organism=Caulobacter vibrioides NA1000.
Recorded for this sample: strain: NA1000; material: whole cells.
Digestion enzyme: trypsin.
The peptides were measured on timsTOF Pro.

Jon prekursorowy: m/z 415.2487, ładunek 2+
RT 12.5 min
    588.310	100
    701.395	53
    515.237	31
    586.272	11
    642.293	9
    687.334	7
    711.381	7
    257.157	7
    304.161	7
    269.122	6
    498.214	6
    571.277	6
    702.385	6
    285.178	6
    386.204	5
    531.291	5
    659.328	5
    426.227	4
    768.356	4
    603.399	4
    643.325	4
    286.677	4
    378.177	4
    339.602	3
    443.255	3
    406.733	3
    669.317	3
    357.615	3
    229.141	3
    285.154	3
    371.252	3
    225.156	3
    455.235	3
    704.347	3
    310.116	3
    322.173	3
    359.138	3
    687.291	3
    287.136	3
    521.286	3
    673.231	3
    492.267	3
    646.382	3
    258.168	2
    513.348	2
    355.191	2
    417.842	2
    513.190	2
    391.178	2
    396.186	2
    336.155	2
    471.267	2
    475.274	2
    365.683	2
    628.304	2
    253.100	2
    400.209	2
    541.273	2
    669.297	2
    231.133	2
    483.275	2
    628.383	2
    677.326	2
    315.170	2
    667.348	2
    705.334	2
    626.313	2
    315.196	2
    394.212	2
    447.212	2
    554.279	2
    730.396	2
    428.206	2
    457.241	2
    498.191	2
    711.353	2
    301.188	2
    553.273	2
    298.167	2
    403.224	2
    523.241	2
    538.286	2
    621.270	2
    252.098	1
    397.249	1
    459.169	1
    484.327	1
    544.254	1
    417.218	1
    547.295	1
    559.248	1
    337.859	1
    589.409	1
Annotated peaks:
mz,ion
225.16,b2-NH3
285.15,int(GGAV)
287.14,y2-NH3
304.16,y2
386.20,y3-NH3
403.22,y3
406.73,prec-NH3 2+
457.24,y4-NH3
531.29,y5
571.28,y6-NH3
588.31,y6
701.40,y7
First choice: KIGGAVER [firm]
Calculated mass: 828.4818 Da
Mass error: +1.3 ppm
Share of listed intensity explained: 43%
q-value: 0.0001
Precursor neutral mass: 828.483 Da